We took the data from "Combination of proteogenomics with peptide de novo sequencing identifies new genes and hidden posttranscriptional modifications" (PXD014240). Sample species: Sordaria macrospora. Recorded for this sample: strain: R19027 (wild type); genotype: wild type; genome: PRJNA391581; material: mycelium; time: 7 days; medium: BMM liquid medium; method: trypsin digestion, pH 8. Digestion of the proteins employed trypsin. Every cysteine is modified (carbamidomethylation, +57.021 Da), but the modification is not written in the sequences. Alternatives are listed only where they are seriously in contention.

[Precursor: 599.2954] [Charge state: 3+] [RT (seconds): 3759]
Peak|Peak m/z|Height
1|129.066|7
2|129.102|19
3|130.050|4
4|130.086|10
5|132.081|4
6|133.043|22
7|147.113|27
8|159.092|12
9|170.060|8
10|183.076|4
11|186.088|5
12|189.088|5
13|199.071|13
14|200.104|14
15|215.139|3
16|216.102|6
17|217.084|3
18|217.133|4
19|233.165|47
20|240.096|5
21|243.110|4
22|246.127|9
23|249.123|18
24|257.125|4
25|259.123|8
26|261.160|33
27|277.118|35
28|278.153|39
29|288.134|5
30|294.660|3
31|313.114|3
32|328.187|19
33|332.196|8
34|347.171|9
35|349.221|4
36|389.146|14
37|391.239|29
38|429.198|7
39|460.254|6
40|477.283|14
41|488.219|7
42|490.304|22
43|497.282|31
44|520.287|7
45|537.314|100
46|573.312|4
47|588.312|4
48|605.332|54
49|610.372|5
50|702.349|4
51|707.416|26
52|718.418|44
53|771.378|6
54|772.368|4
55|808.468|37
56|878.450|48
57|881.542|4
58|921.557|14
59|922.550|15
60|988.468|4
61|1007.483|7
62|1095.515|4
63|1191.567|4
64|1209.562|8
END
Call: IFAQQGGSECLDVLMK 99%
Modified residues: only the fixed ones
Chemical formula: C77H126N20O25S2
Mass error: -0.0 ppm
Backbone bonds with an ion: 13 of 15
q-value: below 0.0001
Precursor neutral mass: 1794.864 Da
Residues whose order the peaks leave open: I1-F2
Peak labels: [(605.332, "y5+"), (878.450, "y7+"), (233.165, "a2+"), (718.418, "y6+"), (278.153, "y2+"), (261.160, "b2+"), (391.239, "y3+"), (147.113, "y1+"), (133.043, "immonium C(cam)"), (490.304, "y4+"), (328.187, "LDV internal"), (129.102, "y1-H2O+"), (200.104, "AQ internal"), (389.146, "CLD internal"), (199.071, "SE-H2O internal"), (130.086, "y1-NH3+"), (347.171, "FAQ internal"), (332.196, "b3+"), (488.219, "CLDV internal"), (1007.483, "y8+"), (771.378, "b8-H2O+"), (460.254, "b4+"), (189.088, "SE-CO internal"), (186.088, "QG internal"), (772.368, "b8-NH3+"), (588.312, "b5+"), (702.349, "b7+"), (257.125, "QQ internal"), (243.110, "QGG internal"), (217.084, "SE internal"), (294.660, "y5-NH3++")]